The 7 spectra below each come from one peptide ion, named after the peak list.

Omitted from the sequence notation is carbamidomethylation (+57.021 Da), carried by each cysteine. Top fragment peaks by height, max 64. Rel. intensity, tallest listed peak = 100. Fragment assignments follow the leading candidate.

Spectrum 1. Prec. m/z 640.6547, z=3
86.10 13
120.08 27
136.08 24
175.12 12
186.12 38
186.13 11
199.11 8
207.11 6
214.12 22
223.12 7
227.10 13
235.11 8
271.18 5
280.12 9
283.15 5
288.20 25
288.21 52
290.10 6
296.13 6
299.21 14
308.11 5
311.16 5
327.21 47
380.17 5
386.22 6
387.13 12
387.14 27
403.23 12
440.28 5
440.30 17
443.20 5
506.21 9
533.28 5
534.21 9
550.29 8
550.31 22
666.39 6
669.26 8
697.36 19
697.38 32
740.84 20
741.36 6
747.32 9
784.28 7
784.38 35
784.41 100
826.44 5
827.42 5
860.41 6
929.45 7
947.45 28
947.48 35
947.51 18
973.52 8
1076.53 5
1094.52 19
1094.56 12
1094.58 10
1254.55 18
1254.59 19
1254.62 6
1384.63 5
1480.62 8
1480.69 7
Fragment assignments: 175.12 is y(1) +R, 288.20 is y(2) +L, 403.23 is y(3) +D, 550.29 is y(4) +F, 697.36 is y(5) +F, 784.41 is y(6) +S, 947.45 is y(7) +Y, 1094.52 is y(8) +F, 1254.55 is y(9) +C, 1480.69 is y(11) +PE, 740.84 is y(11) 2+, 214.12 is b(2) +NV, 327.21 is b(3) +L, 666.39 is b(6) +LPE, 271.18 is y(2)-NH3, 533.28 is y(4)-NH3, 929.45 is y(7)-H2O, 1076.53 is y(8)-H2O, 186.12 is a(2), 299.21 is a(3), 199.11 is internal PE-CO, 207.11 is internal SF-CO, 227.10 is internal PE, 235.11 is internal SF, 308.11 is internal CF, 534.21 is internal PECF, 86.10 is immonium L/I, 120.08 is immonium F, 136.08 is immonium Y
Sequence: NVLLPECFYSFFDLR
Reliability: near certain
Mods: only the fixed ones; Calculated monoisotopic mass: 1918.9288 Da; Error: +7.0 ppm; Bond coverage: 12 of 14; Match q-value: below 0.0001; Protein match: Epithelial splicing regulatory protein 1 (ESRP1, Q6NXG1)

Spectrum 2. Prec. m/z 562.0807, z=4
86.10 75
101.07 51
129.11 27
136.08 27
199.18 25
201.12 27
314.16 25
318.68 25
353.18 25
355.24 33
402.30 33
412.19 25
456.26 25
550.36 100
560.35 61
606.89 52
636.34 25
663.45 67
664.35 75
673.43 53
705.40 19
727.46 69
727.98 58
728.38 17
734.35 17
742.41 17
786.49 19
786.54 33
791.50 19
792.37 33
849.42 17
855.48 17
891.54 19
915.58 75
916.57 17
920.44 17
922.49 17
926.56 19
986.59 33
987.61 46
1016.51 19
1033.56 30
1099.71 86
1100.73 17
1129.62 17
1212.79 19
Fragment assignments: 560.35 is y(5), 673.43 is y(6) +L, 986.59 is y(9) +AEL, 1212.79 is y(11) +IL, 606.89 is y(11) 2+, 727.46 is y(14) 2+ +GAL, 791.50 is y(15) 2+ +Q, 849.42 is b(8), 920.44 is b(9) +A, 1016.51 is b(10)-NH3, 86.10 is immonium L/I, 136.08 is immonium Y
Sequence: YKGESVQGALILAELLSAVKR
Reliability: very likely
Mods: none; Calculated monoisotopic mass: 2244.2842 Da; Error: +4.2 ppm; Bond coverage: 8 of 20; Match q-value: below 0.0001; Protein match: Transmembrane protein 87A (TMEM87A, Q8NBN3)

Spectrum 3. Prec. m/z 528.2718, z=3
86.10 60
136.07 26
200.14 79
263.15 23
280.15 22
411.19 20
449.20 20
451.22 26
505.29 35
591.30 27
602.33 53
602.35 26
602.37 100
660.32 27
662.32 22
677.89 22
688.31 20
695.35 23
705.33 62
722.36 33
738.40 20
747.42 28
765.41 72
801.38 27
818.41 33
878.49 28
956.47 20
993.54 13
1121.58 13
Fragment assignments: 505.29 is y(5), 602.35 is y(6) +P, 765.41 is y(7) +Y, 878.49 is y(8) +L, 1121.58 is y(10) +NE, 705.33 is b(6), 818.41 is b(7) +L, 801.38 is b(7)-NH3, 200.14 is a(2), 86.10 is immonium L/I
Sequence: NLSFNELYPSGTLK
Reliability: very likely
Mods: none; Calculated monoisotopic mass: 1581.8039 Da; Error: -6.5 ppm; Bond coverage: 5 of 13; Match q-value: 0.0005; Protein match: Protein ELYS (AHCTF1, Q8WYP5)

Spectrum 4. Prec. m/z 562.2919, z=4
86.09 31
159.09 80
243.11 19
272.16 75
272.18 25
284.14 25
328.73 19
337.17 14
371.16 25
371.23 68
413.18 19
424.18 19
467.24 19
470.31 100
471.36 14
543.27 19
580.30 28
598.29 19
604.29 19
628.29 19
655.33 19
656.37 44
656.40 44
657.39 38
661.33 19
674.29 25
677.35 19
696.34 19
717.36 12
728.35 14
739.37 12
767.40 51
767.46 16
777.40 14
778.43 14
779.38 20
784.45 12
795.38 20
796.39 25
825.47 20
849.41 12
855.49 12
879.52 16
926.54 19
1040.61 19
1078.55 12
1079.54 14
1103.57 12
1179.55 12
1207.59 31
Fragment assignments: 470.31 is y(4), 656.40 is y(5) +W, 784.45 is y(6) +Q, 855.49 is y(7) +A, 926.54 is y(8) +A, 467.24 is b(4), 580.30 is b(5) +L, 1078.55 is b(9), 1207.59 is b(10) +E, 604.29 is b(10) 2+, 777.40 is b(7)-H2O, 86.09 is immonium L/I, 159.09 is immonium W
Sequence: LDHTLQSPWEIAAQWVVPR
Reliability: very likely
Mods: none; Calculated monoisotopic mass: 2245.1644 Da; Error: -11.5 ppm; Bond coverage: 9 of 18; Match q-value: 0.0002; Protein match: Glycosaminoglycan xylosylkinase (FAM20B, O75063)

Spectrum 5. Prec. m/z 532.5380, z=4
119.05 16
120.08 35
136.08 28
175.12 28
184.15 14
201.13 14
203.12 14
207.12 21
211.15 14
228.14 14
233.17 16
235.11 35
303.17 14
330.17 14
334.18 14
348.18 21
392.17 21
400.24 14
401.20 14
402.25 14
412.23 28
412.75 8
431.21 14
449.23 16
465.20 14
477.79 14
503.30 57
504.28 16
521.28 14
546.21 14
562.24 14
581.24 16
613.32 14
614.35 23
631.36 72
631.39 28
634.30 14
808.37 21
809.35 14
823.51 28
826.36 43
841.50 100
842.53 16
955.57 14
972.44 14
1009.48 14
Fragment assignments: 303.17 is y(2) +QR, 402.25 is y(3) +V, 503.30 is y(4) +T, 631.36 is y(5) +Q, 841.50 is y(7) +PL, 477.79 is y(8) 2+ +L, 201.13 is b(2) +VT, 330.17 is b(3) +E, 401.20 is b(4) +A, 826.36 is b(7) +FDY, 412.23 is y(7)-H2O 2+, 211.15 is internal LP, 228.14 is internal VQ, 235.11 is internal SF, 120.08 is immonium F, 136.08 is immonium Y
Sequence: VTEAFDYLSFLPLQTVQR
Reliability: near certain
Mods: none; Calculated monoisotopic mass: 2126.1048 Da; Error: +8.5 ppm; Bond coverage: 10 of 17; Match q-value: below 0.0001; Protein match: Fanconi anemia group I protein (FANCI, Q9NVI1)

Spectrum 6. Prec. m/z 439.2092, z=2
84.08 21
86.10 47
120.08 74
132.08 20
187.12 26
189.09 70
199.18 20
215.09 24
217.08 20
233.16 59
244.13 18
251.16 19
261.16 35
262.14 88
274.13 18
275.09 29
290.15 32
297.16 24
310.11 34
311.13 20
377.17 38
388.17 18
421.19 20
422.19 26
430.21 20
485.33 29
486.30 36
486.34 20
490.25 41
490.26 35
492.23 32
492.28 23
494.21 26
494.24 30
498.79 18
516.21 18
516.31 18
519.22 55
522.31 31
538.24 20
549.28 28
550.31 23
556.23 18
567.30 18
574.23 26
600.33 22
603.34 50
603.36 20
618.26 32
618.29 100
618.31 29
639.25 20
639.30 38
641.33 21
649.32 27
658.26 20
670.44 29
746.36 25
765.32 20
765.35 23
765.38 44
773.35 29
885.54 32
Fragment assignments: 262.14 is y(2) +DK, 377.17 is y(3) +D, 490.25 is y(4) +L, 603.34 is y(5) +I, 388.17 is b(3) +NCI, 244.13 is y(2)-H2O, 430.21 is parent-H2O 2+, 84.08 is immonium K-NH3, 86.10 is immonium L/I
Sequence: NCILDDK
Reliability: very likely
Mods: only the fixed ones; Calculated monoisotopic mass: 876.4011 Da; Error: +3.1 ppm; Bond coverage: 4 of 6; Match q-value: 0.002; Protein match: Intermembrane lipid transfer protein VPS13A (VPS13A, Q96RL7)

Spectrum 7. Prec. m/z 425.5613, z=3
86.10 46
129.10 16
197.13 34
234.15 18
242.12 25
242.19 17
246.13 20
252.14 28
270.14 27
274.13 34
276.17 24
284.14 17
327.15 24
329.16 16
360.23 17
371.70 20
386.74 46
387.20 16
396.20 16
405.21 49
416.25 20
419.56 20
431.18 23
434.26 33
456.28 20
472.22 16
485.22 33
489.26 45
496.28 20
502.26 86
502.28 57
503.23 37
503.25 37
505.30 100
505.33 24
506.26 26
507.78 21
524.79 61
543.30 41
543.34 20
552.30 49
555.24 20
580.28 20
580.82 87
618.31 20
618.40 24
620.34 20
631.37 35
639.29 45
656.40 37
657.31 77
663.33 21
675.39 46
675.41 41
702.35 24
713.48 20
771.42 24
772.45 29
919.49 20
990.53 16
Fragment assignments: 434.26 is y(4), 505.30 is y(5) +A, 675.41 is y(7) +GI, 772.45 is y(8) +P, 386.74 is y(8) 2+, 503.23 is b(5), 657.31 is b(7) +PG, 129.10 is y(1)-H2O, 416.25 is y(4)-H2O, 327.15 is b(3)-H2O, 485.22 is b(5)-H2O, 639.29 is b(7)-H2O, 246.13 is a(2), 419.56 is parent-H2O 3+, 86.10 is immonium L/I
Sequence: CLATGPGIASTVK
Reliability: very likely
Mods: only the fixed ones; Calculated monoisotopic mass: 1273.6700 Da; Error: -6.2 ppm; Bond coverage: 5 of 12; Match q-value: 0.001; Protein match: Filamin-B (FLNB, O75369)

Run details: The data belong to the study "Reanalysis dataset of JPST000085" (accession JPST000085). Taxon: Homo sapiens. Protein cleavage by trypsin. Mass spectrometer: TripleTOF 5600.